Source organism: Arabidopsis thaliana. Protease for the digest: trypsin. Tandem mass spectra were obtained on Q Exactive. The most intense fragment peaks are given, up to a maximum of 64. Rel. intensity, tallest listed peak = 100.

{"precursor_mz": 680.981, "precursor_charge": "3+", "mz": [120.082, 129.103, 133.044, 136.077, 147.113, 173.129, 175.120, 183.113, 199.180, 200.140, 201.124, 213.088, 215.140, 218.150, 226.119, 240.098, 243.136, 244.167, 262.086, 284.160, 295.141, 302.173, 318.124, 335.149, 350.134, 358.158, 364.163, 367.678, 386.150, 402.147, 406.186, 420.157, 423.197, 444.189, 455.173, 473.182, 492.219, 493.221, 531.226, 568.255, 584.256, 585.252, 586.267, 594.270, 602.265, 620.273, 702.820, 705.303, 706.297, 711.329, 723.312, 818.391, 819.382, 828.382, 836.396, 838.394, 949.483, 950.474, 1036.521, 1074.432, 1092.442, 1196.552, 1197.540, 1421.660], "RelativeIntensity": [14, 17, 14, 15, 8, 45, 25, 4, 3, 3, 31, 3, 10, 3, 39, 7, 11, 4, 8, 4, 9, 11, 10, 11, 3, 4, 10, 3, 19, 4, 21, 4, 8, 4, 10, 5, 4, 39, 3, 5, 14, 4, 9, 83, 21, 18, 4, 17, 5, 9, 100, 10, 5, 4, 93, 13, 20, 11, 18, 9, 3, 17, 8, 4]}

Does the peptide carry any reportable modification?
Modified: yes (carbamidomethylation on C4, carbamidomethylation on C9 and carbamidomethylation on C17).

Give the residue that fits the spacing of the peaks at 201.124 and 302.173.
Delta = 101.049; match: threonine (T) (residue mass 101.048).

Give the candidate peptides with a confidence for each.
SLTC[Carbamidomethyl]SAPQC[Carbamidomethyl]SLLETSAC[Carbamidomethyl]R (firm)

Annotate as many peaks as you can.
{"175.120": "y1 +R", "335.149": "y2 +C[Carbamidomethyl]", "406.186": "y3 +A", "493.221": "y4 +S", "594.270": "y5 +T", "723.312": "y6 +E", "836.396": "y7 +L", "949.483": "y8 +L", "1036.521": "y9 +S", "1196.552": "y10 +C[Carbamidomethyl]", "1421.660": "y12 +PQ", "711.329": "y12++", "201.124": "b2 +SL", "302.173": "b3 +T", "620.273": "b6 +C[Carbamidomethyl]SA", "1092.442": "b10", "318.124": "y2-NH3", "705.303": "y6-H2O", "818.391": "y7-H2O", "702.820": "y12-NH3++", "183.113": "b2-H2O", "284.160": "b3-H2O", "444.189": "b4-H2O", "531.226": "b5-H2O", "602.265": "b6-H2O", "1074.432": "b10-H2O", "173.129": "a2", "215.140": "internal LT", "226.119": "internal PQ", "243.136": "internal LE", "262.086": "internal TC[Carbamidomethyl]", "386.150": "internal PQC[Carbamidomethyl]", "420.157": "internal TC[Carbamidomethyl]SA", "473.182": "internal PQC[Carbamidomethyl]S", "586.267": "internal PQC[Carbamidomethyl]SL", "133.044": "imm. C(cam)"}

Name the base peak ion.
The signal at m/z 723.312 is annotated y6: the last 6 residues (ETSACR), charge 1+.

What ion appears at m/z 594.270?
Assignment for m/z 594.270: y5, i.e. the last 5 residues (TSACR), charge 1+.

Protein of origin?
Protein ASPARTIC PROTEASE IN GUARD CELL 1 (ASPG1, Q9LS40), residues 214 to 231 (shared; other genes: 2).

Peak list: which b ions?
b2, b3, b6 and b10.